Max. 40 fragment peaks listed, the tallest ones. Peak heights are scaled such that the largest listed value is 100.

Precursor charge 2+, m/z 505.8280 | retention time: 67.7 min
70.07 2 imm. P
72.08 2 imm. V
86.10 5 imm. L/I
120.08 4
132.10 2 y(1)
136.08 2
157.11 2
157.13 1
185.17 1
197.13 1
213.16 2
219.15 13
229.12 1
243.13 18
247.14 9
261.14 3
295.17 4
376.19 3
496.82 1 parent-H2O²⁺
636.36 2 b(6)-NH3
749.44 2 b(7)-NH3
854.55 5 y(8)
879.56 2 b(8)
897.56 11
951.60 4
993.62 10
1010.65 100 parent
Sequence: RPGSRVLLL 0.90
Modifications: none | Precursor mass error: +1.8 ppm | Share of listed intensity explained: 57% | Source protein: C-X-C motif chemokine 16 (CXCL16, Q9H2A7) | Position in protein: 6-14 | Organism: Homo sapiens | Order not fixed by the main ion series: P2-L8

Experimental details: Source species: Homo sapiens. Experimental condition: material: ovarian tumor tissue; clinical group: high-grade serous ovarian carcinoma; extract: MHC class I immunoprecipitated peptides (W6/32). Prep note: protease digestion skipped. Instrument | Q Exactive HF.